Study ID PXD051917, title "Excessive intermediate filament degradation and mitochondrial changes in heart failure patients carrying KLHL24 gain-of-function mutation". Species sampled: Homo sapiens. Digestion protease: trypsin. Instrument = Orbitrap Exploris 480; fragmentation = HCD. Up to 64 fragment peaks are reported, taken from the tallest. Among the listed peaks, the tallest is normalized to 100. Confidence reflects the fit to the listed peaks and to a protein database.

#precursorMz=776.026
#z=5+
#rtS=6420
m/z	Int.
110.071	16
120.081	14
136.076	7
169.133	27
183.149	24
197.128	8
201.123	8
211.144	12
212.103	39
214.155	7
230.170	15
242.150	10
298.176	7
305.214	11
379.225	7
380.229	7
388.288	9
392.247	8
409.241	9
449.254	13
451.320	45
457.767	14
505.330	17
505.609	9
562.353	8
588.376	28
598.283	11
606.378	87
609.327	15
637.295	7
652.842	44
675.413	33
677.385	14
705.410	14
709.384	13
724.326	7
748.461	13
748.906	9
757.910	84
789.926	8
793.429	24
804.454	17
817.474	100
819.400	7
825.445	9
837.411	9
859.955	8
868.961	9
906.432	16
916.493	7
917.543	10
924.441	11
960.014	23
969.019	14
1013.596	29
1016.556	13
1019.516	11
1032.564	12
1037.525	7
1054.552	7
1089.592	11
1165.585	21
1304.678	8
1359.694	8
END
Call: [TMTpro]-SLTPNPVPETHTASLSIQIAPLSGQDLESHK[TMTpro]
How sure: 0.99
Elemental formula: C158[13C]14H281N41[15N]4O55
Explained intensity: 78%
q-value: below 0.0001
Protein match: Isoform 10 of Sorbin and SH3 domain-containing protein 2 (SORBS2, O94875-10)
Residues: 100-130
Order taken from the database: P4-N5, P6-V7, P8-T12, L15-S16, I17-Q18, G24-Q25
Peak annotations:
mz,ion
451.320,y1
588.376,y2
675.413,y3
804.454,y4
917.543,y5
1032.564,y6
609.327,y8^2
1304.678,y9
652.842,y9^2
709.384,y10^2
757.910,y11^2
505.609,y11^3
793.429,y12^2
392.247,b1
505.330,b2
606.378,b3
817.474,b5
1013.596,b7
789.926,b12^2
825.445,b13^2
868.961,b14^2
969.019,b16^2
1089.592,b18^2
748.906,y11-H2O^2
859.955,b14-H2O^2
916.493,b15-H2O^2
960.014,b16-H2O^2
1016.556,b17-H2O^2
169.133,internal-PV-CO
183.149,internal-PL-CO
197.128,internal-PV
201.123,internal-SL
211.144,internal-PL
212.103,internal-PN
214.155,internal-IQ-CO
242.150,internal-IQ
298.176,internal-PLS
598.283,internal-PLSGQD
637.295,internal-PETHTA
110.071,H immonium
305.214,intact tag